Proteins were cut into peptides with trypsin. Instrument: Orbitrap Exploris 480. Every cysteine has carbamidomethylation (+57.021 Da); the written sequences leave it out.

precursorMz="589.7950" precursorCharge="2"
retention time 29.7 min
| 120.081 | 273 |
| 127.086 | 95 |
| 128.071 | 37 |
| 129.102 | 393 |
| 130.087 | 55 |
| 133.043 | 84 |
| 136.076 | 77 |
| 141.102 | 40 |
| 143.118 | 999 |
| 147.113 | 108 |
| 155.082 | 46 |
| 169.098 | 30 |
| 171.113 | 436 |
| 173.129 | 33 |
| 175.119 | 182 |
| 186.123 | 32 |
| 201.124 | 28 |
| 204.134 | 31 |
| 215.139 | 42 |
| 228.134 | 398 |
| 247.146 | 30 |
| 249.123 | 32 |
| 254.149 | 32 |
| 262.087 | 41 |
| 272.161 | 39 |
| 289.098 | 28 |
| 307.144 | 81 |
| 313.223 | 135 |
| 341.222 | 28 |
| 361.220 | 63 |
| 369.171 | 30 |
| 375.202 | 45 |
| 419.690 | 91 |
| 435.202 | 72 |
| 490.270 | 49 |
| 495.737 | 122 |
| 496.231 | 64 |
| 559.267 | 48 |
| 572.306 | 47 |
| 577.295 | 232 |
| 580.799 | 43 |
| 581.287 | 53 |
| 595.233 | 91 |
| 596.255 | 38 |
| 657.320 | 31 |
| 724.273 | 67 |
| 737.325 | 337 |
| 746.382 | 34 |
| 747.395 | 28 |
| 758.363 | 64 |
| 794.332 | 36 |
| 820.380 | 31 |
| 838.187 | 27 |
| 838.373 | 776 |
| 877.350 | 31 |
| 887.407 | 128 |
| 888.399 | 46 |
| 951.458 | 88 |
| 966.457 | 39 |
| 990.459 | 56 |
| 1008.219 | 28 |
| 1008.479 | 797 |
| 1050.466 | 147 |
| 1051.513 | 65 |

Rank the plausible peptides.
1. AVGLTCSESVR | 99%

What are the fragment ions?
133.043 imm(C(cam)); 143.118 a2; 171.113 b2; 175.119 y1; 215.139 internal-LT; 228.134 b3; 254.149 internal-GLT-H2O; 262.087 internal-TC; 272.161 internal-GLT; 313.223 a4; 341.222 b4; 361.220 y3; 419.690 y7 2+; 495.737 y9-H2O 2+; 496.231 y9-NH3 2+; 577.295 y5; 581.287 precursor-NH3 2+; 737.325 y6; 838.373 y7; 951.458 y8; 990.459 y9-H2O; 1008.479 y9

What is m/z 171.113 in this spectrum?
The annotation at m/z 171.113 is b2, which stands for the first 2 residues (AV), charge 1+.

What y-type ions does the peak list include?
y1, y3, y5, y6, y7, y8 and y9.

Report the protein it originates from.
SRCR domain-containing protein (A0A8C4F4Z5), residues 657 to 667 (not unique: other genes encoding it, 11).

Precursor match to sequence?
m/z (calc) = 589.7953; error = -0.6 ppm.